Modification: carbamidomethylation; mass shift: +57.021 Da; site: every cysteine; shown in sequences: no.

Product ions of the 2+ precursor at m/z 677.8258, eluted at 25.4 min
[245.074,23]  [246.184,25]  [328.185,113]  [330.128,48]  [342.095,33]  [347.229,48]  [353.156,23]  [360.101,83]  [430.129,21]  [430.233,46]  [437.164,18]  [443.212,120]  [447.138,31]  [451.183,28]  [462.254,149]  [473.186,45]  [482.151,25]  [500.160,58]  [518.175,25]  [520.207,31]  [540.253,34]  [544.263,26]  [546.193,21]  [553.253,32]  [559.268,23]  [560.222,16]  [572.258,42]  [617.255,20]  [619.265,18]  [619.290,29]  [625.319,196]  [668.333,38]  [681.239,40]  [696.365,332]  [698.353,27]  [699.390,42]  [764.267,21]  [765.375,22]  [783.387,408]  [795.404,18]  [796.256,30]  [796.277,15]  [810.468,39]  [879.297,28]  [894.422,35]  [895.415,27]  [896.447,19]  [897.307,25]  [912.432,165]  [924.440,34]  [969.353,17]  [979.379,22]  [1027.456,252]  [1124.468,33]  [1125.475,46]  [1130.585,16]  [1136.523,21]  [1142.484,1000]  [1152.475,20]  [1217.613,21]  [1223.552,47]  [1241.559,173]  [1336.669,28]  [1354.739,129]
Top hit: LVDDESAYDTVK, probability 0.99
Mods: none
Precursor mass error: +5.2 ppm
Intensity explained: 76%
Bonds covered: 10 of 11
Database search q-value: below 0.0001
Organism: Caulobacter vibrioides
Residues whose order the peaks leave open: V11-K12
Fragment matches:
1142.484 y10
783.387 y7
696.365 y6
1027.456 y9
625.319 y5
1241.559 y11
912.432 y8
462.254 y4
443.212 b4
328.185 b3
360.101 int(DDE)
330.128 int(VDD)
347.229 y3
1223.552 y11-H2O
1125.475 y10-NH3
572.258 b5
894.422 y8-H2O
1124.468 y10-H2O
342.095 int(DDE-H2O)
447.138 int(DDES)
451.183 int(ESAY)
895.415 y8-NH3
544.263 a5
246.184 y2
245.074 int(DE)
765.375 y7-H2O
437.164 int(SAYD)
Likely interfering peptide: HSGALSELEPDAK [z=2] - b4 353.156, y4 430.233, b8 795.404, b9 924.440, b11 1136.523

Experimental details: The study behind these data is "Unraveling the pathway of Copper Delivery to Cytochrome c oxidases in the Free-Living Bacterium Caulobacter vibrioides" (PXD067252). Taxon: Caulobacter vibrioides NA1000. Recorded for this sample: strain: NA1000; material: whole cells. Digestion: trypsin. MS/MS acquired on timsTOF Pro.